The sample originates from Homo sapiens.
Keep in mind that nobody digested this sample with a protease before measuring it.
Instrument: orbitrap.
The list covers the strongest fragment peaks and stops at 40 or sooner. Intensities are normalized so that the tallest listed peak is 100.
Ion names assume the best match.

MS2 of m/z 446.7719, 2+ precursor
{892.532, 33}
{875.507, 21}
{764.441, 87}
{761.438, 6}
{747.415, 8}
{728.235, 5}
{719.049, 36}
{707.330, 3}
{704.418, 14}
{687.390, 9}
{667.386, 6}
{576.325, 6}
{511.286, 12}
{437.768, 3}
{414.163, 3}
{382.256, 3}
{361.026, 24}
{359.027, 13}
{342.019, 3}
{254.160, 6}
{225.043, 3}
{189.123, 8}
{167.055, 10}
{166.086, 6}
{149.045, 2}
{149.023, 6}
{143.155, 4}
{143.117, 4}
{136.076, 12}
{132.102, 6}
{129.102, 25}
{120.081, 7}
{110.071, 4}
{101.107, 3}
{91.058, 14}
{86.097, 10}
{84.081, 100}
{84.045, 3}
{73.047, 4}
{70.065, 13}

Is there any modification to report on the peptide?
No modifications to list.

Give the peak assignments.
132.102 → y1 +L
189.123 → y2 +G
511.286 → y5 +PPQ
667.386 → y6 +R
764.441 → y7 +P
382.256 → b3 +KPR
704.418 → b6 +PPQ
761.438 → b7 +G
747.415 → y7-NH3
687.390 → b6-NH3
101.107 → a1
437.768 → precursor-H2O^2
892.532 → precursor
576.325 → int. PRPPQ
70.065 → imm P
84.045 → imm Q-NH3
84.081 → imm K-NH3
86.097 → imm L/I

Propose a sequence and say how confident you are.
KPRPPQGL (prob. 99%)

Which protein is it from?
Mannosyl-oligosaccharide glucosidase (MOGS, Q13724), residues 665 to 672.

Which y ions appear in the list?
y1, y2, y5, y6 and y7.

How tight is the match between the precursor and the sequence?
The m/z calculates to 446.7718, so the error is +0.2 ppm.